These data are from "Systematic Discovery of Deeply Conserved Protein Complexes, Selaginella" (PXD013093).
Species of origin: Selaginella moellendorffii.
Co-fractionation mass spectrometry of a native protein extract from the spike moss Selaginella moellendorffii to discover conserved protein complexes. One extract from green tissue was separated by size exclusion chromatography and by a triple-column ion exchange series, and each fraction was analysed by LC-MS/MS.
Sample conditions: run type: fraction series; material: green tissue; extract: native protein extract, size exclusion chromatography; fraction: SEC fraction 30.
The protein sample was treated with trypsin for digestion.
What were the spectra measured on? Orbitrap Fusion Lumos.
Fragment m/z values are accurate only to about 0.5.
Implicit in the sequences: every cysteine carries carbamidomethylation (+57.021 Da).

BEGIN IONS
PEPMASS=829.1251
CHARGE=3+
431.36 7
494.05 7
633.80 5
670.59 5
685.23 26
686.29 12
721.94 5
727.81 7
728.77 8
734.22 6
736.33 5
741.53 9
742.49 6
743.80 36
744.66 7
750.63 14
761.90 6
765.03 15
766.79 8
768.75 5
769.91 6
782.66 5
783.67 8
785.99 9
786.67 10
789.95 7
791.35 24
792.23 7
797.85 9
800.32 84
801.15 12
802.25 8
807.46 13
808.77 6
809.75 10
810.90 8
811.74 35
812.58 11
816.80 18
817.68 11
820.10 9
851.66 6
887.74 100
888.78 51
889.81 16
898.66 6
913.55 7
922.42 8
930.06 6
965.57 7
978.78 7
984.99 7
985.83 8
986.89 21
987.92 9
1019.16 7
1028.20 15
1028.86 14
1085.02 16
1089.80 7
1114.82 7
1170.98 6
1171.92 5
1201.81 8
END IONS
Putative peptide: KELDALLADDSLSQVPFLVLGNK [0.99]
Formula: C112H185N27O36 | Calculated mass: 2484.3476 Da | Share of listed intensity explained: 45% | Backbone bonds with an ion: 10 of 22 | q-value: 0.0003 | Measured neutral mass: 2484.353 Da
Assignments:
431.36 → y4
494.05 → y9^2
670.59 → b6
783.67 → b7
791.35 → b15-H2O^2
800.32 → b15^2
816.80 → y15^2
887.74 → y8
888.78 → y8 isotope
922.42 → b17^2
978.78 → b18^2
986.89 → y9
987.92 → y9 isotope
1028.20 → b19^2
1085.02 → b20^2
1201.81 → y11